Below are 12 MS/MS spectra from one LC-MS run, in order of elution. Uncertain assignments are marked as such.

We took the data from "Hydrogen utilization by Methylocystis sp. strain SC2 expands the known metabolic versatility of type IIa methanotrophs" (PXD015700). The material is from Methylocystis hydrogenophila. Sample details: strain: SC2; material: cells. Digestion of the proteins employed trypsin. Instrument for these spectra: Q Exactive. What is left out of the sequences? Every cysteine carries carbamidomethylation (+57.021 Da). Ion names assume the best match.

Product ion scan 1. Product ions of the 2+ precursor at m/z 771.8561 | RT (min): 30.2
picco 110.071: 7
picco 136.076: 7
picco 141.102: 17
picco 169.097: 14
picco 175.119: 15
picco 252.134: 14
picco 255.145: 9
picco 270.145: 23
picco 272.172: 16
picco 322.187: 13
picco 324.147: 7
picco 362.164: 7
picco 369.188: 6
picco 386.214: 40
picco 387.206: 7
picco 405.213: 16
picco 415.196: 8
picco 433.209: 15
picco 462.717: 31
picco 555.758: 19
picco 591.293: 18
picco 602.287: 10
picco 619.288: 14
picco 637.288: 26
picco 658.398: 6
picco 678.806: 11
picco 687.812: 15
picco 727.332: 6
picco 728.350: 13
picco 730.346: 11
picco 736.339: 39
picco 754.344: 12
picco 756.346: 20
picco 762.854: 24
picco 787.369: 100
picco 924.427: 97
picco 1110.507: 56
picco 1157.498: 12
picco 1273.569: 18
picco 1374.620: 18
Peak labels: 110.071 = immonium H, 136.076 = immonium Y, 141.102 = a2, 169.097 = b2, 175.119 = y1, 252.134 = b3-18, 255.145 = y2-17, 270.145 = b3, 272.172 = y2, 324.147 = WH internal, 369.188 = y3-17, 386.214 = y3, 405.213 = a4, 415.196 = b4-18, 433.209 = b4, 462.717 = y8(2+), 555.758 = y9(2+), 591.293 = a5, 602.287 = y5, 619.288 = b5, 637.288 = y10(2+), 678.806 = y11-18(2+), 687.812 = y11(2+), 727.332 = y12-18(2+), 728.350 = a6, 730.346 = y6, 736.339 = y12(2+), 756.346 = b6, 762.854 = precursor-18(2+), 787.369 = y7, 924.427 = y8, 1110.507 = y9, 1157.498 = b10, 1273.569 = y10, 1374.620 = y11
Call: APTYWHGQTDNPR
Certainty: 99%
Alternatives: none close
PTMs: none
Mass error: -2.3 ppm
Intensity explained: 94%
Neutral mass: 1541.698 Da
Residues whose order the peaks leave open: T9-D10

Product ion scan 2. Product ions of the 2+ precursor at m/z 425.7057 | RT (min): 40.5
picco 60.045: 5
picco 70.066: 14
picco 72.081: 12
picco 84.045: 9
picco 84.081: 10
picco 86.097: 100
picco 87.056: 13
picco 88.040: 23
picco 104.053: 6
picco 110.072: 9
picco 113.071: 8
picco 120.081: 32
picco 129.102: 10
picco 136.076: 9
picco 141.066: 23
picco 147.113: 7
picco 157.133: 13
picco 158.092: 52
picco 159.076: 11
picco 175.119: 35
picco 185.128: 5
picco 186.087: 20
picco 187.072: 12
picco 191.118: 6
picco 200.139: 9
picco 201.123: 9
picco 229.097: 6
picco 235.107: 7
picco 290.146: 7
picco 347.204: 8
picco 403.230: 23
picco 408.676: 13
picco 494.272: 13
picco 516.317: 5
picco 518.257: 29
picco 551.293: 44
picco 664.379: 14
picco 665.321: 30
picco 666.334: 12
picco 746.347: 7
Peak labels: 86.097 = immonium L/I, 87.056 = a1, 88.040 = immonium D, 120.081 = immonium F, 158.092 = a2, 175.119 = y1, 186.087 = b2, 290.146 = y2, 403.230 = y3, 518.257 = y4, 665.321 = y5
Call: NAFDLDR
Certainty: 99%
Alternatives: none close
PTMs: none
Mass error: -1.4 ppm
Intensity explained: 53%
Neutral mass: 849.397 Da
Residues whose order the peaks leave open: N1-A2

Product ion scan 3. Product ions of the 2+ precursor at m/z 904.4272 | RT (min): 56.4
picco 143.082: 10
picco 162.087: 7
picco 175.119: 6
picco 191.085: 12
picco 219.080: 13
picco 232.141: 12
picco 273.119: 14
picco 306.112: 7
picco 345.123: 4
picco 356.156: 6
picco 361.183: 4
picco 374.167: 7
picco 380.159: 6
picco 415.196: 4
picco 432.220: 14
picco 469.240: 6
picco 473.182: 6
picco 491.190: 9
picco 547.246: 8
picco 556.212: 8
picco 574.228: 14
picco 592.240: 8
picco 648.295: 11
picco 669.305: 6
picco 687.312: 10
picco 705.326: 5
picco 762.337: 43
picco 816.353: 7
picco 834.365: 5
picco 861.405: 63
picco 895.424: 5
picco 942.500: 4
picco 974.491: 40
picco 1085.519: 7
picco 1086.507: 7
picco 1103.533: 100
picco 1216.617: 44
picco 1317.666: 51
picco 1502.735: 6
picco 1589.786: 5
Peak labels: 175.119 = y1, 191.085 = a2, 219.080 = b2, 232.141 = y2, 273.119 = SGQ internal, 306.112 = b3, 345.123 = b4-18, 361.183 = y3, 374.167 = SGQT internal, 415.196 = y4-17, 432.220 = y4, 473.182 = b5-18, 491.190 = b5, 547.246 = y5, 574.228 = b6-18, 592.240 = b6, 648.295 = y6, 687.312 = b7-18, 705.326 = b7, 762.337 = y7, 816.353 = b8-18, 834.365 = b8, 861.405 = y8, 895.424 = precursor-18(2+), 974.491 = y9, 1085.519 = y10-18, 1086.507 = y10-17, 1103.533 = y10, 1216.617 = y11, 1317.666 = y12, 1502.735 = y14, 1589.786 = y15
Call: SMSGQTIEIVNTDAEGR
Certainty: 99%
Alternatives: none close
PTMs: none
Mass error: -1.1 ppm
Intensity explained: 91%
Neutral mass: 1806.840 Da
Residues whose order the peaks leave open: S1-M2, G4-Q5

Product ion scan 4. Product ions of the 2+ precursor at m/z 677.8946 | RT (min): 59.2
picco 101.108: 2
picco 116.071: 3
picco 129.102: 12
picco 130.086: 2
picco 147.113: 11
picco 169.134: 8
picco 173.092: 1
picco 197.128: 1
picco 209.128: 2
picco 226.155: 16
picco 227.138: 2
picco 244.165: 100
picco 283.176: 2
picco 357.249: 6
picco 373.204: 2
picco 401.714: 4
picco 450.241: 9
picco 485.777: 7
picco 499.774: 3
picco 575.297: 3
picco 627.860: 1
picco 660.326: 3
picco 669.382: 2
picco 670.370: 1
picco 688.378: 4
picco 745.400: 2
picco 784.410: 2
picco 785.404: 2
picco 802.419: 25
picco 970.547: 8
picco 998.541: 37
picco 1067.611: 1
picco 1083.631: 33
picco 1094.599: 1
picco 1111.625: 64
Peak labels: 101.108 = immonium K, 129.102 = y1-18, 130.086 = y1-17, 147.113 = y1, 169.134 = PV-28 internal, 197.128 = PV internal, 226.155 = y2-18, 227.138 = y2-17, 244.165 = y2, 357.249 = y3, 373.204 = b7(2+), 401.714 = b8(2+), 450.241 = b9(2+), 499.774 = b10(2+), 575.297 = b5, 669.382 = precursor-17(2+), 670.370 = b6-18, 688.378 = b6, 745.400 = b7, 784.410 = b8-18, 802.419 = b8, 970.547 = a10, 998.541 = b10, 1083.631 = a11, 1094.599 = b11-17, 1111.625 = b11
Call: RFAAEIGGPVIPK
Certainty: 99%
Alternatives: none close
PTMs: none
Mass error: -1.6 ppm
Intensity explained: 94%
Neutral mass: 1353.775 Da
Residues whose order the peaks leave open: R1-E5

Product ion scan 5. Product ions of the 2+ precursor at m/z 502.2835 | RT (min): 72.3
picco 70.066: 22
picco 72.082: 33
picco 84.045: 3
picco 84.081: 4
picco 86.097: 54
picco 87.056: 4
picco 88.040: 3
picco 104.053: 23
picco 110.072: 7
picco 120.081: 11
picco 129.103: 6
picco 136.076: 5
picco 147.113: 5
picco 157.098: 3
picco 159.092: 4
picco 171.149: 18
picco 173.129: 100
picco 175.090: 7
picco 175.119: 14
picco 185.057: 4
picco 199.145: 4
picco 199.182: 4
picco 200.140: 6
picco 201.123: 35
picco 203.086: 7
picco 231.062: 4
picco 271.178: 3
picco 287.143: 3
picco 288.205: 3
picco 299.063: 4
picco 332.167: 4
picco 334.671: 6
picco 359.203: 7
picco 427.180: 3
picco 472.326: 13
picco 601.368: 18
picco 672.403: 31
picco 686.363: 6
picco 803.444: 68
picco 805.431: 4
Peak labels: 84.045 = immonium E-18, 86.097 = immonium L/I, 104.053 = immonium M, 173.129 = a2, 175.090 = MA-28 internal, 175.119 = y1, 201.123 = b2, 203.086 = MA internal, 271.178 = y2-17, 288.205 = y2, 332.167 = b3, 472.326 = y4, 601.368 = y5, 672.403 = y6, 803.444 = y7
Call: SIMAEALLR
Certainty: 99%
Alternatives: none close
PTMs: none
Mass error: -0.8 ppm
Intensity explained: 68%
Neutral mass: 1002.552 Da
Residues whose order the peaks leave open: S1-I2, A6-L7

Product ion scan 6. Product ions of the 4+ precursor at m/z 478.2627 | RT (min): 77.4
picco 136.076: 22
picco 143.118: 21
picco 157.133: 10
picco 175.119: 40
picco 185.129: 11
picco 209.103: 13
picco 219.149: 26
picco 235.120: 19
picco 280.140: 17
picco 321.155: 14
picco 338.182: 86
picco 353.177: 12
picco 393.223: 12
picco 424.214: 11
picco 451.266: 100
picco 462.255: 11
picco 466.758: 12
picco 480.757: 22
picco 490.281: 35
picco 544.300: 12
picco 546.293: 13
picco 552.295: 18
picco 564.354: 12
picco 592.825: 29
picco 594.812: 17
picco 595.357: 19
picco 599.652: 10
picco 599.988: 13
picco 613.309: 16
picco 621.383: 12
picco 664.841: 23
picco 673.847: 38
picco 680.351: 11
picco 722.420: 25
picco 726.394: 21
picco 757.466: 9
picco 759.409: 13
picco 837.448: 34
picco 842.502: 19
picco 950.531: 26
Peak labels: 136.076 = immonium Y, 157.133 = a2, 175.119 = y1, 185.129 = b2, 209.103 = AH internal, 235.120 = PH internal, 280.140 = AAH internal, 321.155 = y2-17, 338.182 = y2, 393.223 = b4, 451.266 = y3, 480.757 = b9(2+), 544.300 = y9(2+), 552.295 = y14(3+), 564.354 = y4, 592.825 = y10(2+), 594.812 = b11(2+), 599.652 = y16(3+), 599.988 = y16(3+) iso1, 613.309 = b6, 664.841 = b13-18(2+), 673.847 = b13(2+), 722.420 = y6, 726.394 = b7, 759.409 = y13(2+), 837.448 = y7, 950.531 = y8
Call: LAAHYGLPHLDTGLLYR
Certainty: 99%
Alternatives: none close
PTMs: none
Mass error: +0.4 ppm
Intensity explained: 76%
Neutral mass: 1909.022 Da
Residues whose order the peaks leave open: Y5-G6, T12-G13

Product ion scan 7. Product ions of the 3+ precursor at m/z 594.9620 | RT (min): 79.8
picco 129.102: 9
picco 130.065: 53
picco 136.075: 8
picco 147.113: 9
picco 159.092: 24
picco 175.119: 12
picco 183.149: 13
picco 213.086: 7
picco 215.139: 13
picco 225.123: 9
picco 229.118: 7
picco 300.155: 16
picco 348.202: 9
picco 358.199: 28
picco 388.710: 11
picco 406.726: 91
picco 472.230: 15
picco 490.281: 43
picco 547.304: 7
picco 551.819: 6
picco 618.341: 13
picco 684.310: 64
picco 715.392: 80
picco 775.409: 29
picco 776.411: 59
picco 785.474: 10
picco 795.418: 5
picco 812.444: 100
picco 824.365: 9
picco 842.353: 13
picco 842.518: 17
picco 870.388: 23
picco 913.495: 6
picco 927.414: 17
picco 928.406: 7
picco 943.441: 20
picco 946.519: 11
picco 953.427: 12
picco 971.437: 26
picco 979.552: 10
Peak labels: 159.092 = immonium W, 175.119 = y1, 213.086 = PD internal, 358.199 = y6(2+), 406.726 = y7(2+), 472.230 = b3, 547.304 = y4, 618.341 = y5, 684.310 = b5, 715.392 = y6, 795.418 = y7-17, 812.444 = y7, 870.388 = b6, 913.495 = y8, 943.441 = a7, 953.427 = b7-18, 971.437 = b7
Call: REWPDWTPPAQMLR
Certainty: 99%
Alternatives: none close
PTMs: none
Mass error: -1.7 ppm
Intensity explained: 58%
Neutral mass: 1781.864 Da
Residues whose order the peaks leave open: R1-W3, P4-D5, Q11-L13

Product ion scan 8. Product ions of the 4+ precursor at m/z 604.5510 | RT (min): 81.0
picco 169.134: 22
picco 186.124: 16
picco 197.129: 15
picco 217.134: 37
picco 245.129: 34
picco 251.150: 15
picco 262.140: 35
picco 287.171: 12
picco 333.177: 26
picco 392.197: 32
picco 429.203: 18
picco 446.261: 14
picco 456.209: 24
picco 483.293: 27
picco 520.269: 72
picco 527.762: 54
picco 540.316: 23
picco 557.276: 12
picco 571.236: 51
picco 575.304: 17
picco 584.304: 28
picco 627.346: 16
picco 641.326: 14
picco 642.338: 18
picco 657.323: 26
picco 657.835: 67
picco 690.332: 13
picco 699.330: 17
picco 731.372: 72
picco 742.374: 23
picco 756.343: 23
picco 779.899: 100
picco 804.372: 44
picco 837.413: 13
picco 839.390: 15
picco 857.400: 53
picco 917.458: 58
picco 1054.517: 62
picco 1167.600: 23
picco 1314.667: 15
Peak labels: 169.134 = PV-28 internal, 186.124 = GK internal, 197.129 = PV internal, 217.134 = PF-28 internal, 245.129 = PF internal, 251.150 = LH internal, 262.140 = y2, 287.171 = b3, 333.177 = y3, 392.197 = PFF internal, 429.203 = b9(2+), 446.261 = y4, 456.209 = PVGSD internal, 483.293 = b5, 520.269 = y13(3+), 527.762 = y9(2+), 540.316 = b6, 571.236 = PVGSDD internal, 575.304 = y5, 584.304 = y10(2+), 627.346 = b7, 642.338 = PFFLH internal, 657.835 = y11(2+), 690.332 = y6, 731.372 = y12(2+), 742.374 = b8, 779.899 = y13(2+), 804.372 = y7, 837.413 = y14(2+), 839.390 = b9-18, 857.400 = b9, 917.458 = y8, 1054.517 = y9, 1167.600 = y10, 1314.667 = y11
Call: TGKPVGSDDPFFLHLNDELADK
Certainty: 99%
Alternatives: none close
PTMs: none
Mass error: -0.2 ppm
Intensity explained: 93%
Neutral mass: 2414.175 Da
Residues whose order the peaks leave open: T1-K3, P4-V5, D21-K22

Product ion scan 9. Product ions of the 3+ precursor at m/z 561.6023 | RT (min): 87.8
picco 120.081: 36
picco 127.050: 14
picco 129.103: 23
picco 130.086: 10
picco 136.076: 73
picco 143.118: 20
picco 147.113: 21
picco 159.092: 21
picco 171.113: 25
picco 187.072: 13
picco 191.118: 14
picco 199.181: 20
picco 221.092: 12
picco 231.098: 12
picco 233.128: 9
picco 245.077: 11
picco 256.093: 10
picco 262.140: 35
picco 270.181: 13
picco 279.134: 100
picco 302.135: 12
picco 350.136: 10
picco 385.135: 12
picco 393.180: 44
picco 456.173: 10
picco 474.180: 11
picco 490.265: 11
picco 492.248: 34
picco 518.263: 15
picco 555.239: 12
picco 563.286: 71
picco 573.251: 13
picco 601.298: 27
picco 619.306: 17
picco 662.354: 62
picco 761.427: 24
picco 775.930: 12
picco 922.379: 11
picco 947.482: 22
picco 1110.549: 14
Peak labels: 129.103 = y1-18, 130.086 = y1-17, 136.076 = immonium Y, 143.118 = AV-28 internal, 147.113 = y1, 171.113 = AV internal, 187.072 = GE internal, 221.092 = YG internal, 231.098 = TE internal, 256.093 = b3-18, 262.140 = y2, 270.181 = VVA internal, 302.135 = TEA internal, 350.136 = YGE internal, 385.135 = b4-18, 393.180 = y3, 456.173 = b5-18, 474.180 = b5, 492.248 = y4, 555.239 = b6-18, 563.286 = y5, 573.251 = b6, 662.354 = y6, 761.427 = y7, 922.379 = b9, 947.482 = y9, 1110.549 = y10
Call: GDTEAVYGEVVAVMDK
Certainty: 99%
Alternatives: none close
PTMs: none
Mass error: -1.1 ppm
Intensity explained: 67%
Neutral mass: 1681.785 Da
Residues whose order the peaks leave open: G1-A5, G8-E9

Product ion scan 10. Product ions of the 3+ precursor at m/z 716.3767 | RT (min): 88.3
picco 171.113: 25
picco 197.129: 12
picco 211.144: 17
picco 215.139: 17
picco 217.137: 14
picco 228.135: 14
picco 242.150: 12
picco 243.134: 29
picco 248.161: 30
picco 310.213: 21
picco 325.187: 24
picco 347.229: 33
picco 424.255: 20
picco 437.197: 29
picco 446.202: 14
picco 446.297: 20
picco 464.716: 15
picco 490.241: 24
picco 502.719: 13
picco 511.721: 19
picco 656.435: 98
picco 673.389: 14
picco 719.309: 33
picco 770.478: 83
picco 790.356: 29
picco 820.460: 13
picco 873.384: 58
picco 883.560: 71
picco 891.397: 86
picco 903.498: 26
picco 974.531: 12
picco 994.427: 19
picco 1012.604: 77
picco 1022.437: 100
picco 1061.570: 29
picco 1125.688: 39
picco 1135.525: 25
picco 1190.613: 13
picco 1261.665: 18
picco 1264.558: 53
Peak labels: 211.144 = PL internal, 215.139 = y4-17(2+), 228.135 = IN internal, 243.134 = LE internal, 248.161 = y2, 310.213 = PLV internal, 325.187 = INP internal, 347.229 = y3, 424.255 = NPLV internal, 437.197 = b8-18(2+), 446.202 = b8(2+), 446.297 = y4, 490.241 = b4, 502.719 = b9-18(2+), 511.721 = b9(2+), 656.435 = y6, 719.309 = b6, 770.478 = y7, 790.356 = b7, 873.384 = b8-18, 883.560 = y8, 891.397 = b8, 1012.604 = y9, 1022.437 = b9, 1125.688 = y10, 1135.525 = b10, 1264.558 = b11
Call: AFRDNDATMLEINPLVVTK
Certainty: 99%
Alternatives: none close
PTMs: none
Mass error: -0.5 ppm
Intensity explained: 83%
Neutral mass: 2146.108 Da
Residues whose order the peaks leave open: A1-D4, N5-D6, P14-L15, T18-K19

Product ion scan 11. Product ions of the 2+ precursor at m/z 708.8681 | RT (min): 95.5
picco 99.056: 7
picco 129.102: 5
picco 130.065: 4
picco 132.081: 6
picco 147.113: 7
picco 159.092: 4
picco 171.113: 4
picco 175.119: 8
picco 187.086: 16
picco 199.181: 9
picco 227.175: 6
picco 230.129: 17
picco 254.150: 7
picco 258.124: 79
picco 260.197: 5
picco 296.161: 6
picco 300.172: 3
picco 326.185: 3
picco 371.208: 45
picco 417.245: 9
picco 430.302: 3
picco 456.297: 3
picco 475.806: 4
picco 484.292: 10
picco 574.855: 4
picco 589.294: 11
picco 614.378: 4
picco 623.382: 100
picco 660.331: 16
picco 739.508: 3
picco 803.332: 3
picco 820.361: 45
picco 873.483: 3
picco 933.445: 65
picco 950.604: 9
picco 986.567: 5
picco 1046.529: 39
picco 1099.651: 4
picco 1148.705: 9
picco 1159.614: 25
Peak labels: 159.092 = immonium W, 175.119 = y1, 199.181 = LI-28 internal, 227.175 = LI internal, 230.129 = a2, 258.124 = b2, 300.172 = WL internal, 371.208 = b3, 417.245 = y3, 456.297 = a4, 484.292 = b4, 589.294 = y5, 660.331 = y6, 803.332 = y7-17, 820.361 = y7, 933.445 = y8, 1046.529 = y9, 1159.614 = y10
Call: AWLILCAGDLER
Certainty: 50%
Alternatives: AWLLLCAGDLER (confidence 50%)
Neutral mass: 1415.722 Da

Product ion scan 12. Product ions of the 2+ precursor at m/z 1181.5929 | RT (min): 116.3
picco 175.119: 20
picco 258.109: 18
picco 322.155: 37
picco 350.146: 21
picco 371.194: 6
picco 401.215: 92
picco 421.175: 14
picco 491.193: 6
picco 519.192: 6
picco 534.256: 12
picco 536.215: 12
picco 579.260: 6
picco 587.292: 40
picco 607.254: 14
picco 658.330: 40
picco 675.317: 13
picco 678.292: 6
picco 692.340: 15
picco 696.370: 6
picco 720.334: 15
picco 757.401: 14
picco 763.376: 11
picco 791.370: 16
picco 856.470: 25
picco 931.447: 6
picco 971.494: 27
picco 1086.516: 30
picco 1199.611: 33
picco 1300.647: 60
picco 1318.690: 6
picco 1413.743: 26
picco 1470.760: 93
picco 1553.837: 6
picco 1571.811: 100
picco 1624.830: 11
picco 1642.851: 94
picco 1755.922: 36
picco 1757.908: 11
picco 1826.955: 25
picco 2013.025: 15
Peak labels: 175.119 = y1, 258.109 = GEA internal, 322.155 = a2, 350.146 = b2, 371.194 = GEAL internal, 401.215 = y3, 421.175 = YGEA internal, 536.215 = b4, 579.260 = a5, 587.292 = y4, 607.254 = b5, 658.330 = y5, 692.340 = a6, 720.334 = b6, 757.401 = y6, 763.376 = a7, 791.370 = b7, 856.470 = y7, 931.447 = b9-18, 971.494 = y8, 1086.516 = y9, 1199.611 = y10, 1300.647 = y11, 1413.743 = y12, 1470.760 = y13, 1571.811 = y14, 1624.830 = y15-18, 1642.851 = y15, 1755.922 = y16, 1826.955 = y17, 2013.025 = y19
Call: WYGEALATGLTIDDVVAWPER
Certainty: 99%
Alternatives: none close
PTMs: none
Mass error: +3.0 ppm
Intensity explained: 93%
Neutral mass: 2361.171 Da
Residues whose order the peaks leave open: W1-Y2, G3-E4, P19-E20